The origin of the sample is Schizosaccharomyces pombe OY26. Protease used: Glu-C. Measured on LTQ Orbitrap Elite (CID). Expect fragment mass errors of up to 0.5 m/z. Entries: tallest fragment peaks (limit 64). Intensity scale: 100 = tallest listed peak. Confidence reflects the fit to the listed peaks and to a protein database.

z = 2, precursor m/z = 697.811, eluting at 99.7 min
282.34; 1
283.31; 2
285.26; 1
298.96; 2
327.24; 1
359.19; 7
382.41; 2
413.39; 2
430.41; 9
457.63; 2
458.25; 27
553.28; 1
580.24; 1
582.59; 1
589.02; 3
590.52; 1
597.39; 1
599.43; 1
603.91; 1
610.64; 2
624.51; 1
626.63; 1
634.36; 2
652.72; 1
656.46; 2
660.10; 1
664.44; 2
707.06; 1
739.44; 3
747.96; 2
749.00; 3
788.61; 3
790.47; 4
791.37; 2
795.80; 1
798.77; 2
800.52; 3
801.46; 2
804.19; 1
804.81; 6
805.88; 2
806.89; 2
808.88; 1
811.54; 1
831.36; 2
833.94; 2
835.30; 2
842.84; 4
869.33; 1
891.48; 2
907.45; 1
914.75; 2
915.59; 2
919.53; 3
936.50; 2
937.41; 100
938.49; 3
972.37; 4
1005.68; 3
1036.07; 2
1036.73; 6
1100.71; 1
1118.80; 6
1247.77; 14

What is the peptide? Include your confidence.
{"AGVMVPDDGYLEE": "almost certain"}

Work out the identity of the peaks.
b4 = 359.19; a5 = 430.41; b5 = 458.25; y8-H2O = 919.53; y8 = 937.41; y8 iso1 = 938.49; b10 = 1005.68; y9 = 1036.73; b11 = 1118.80; b12 = 1247.77

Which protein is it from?
Ornithine aminotransferase car2 (car2, Q9P7L5), residues 219 to 231.